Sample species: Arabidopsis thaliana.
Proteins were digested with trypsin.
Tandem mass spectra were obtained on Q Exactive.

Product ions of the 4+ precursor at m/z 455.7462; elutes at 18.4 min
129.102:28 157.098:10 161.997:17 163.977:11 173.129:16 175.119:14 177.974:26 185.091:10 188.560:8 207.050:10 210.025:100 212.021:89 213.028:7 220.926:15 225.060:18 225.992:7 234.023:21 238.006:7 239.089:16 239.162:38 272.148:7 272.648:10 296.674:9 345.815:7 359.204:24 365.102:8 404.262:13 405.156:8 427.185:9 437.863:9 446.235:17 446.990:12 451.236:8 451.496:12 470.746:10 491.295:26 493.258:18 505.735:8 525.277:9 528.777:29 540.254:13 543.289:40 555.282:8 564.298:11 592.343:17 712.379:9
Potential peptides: {"SGTKRPASEAAATTSTKR": 0.90}
PTMs: none; Calculated monoisotopic mass: 1818.9548 Da; Intensity explained: 17%; Cleavages seen: 7 of 17; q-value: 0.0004; Observed mass: 1818.956 Da; Residues the ladder does not order: S1-A10, T16-K17
Fragment annotation: 175.119 [y1+ +R], 404.262 [y3+ +TK], 491.295 [y4+ +S], 592.343 [y5+ +T], 296.674 [y5++], 493.258 [b10++], 528.777 [b11++ +A], 564.298 [b12++ +A]